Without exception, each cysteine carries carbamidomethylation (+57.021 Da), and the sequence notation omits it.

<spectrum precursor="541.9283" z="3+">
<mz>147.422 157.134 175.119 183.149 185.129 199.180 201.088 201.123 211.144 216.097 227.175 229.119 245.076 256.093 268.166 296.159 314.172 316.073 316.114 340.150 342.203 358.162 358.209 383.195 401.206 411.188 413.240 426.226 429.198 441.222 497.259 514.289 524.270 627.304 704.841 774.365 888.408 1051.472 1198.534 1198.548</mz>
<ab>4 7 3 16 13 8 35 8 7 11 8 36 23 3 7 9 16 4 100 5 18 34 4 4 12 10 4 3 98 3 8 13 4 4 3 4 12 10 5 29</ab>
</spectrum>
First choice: TNPIFYNFWEHR [0.90]
Formula: C78H102N20O19
Calculated monoisotopic mass: 1622.7630 Da
Mass error: +0.0 ppm
Bond coverage: 8 of 11
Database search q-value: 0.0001
Precursor neutral mass: 1622.763 Da
Residues the ladder does not order: T1-N2, P3-I4, E10-H11
Explained peaks: y1 (175.119), b2 (216.097), y3 (441.222), y4 (627.304), y10^2 (704.841), y5 (774.365), y6 (888.408), y7 (1051.472), y8 (1198.548)

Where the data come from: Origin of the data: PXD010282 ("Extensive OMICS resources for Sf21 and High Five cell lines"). Species in the dataset: Spodoptera frugiperda and Trichoplusia ni. Sample details: strain: High Five; material: cells; extract: tryptic peptides, high pH reversed-phase prefractionated; method: MaxQuant Andromeda peak list, HCD FTMS. Enzymatic digestion was performed using trypsin. Processing: isotope clusters collapsed and converted to charge 1; other peaks left as measured.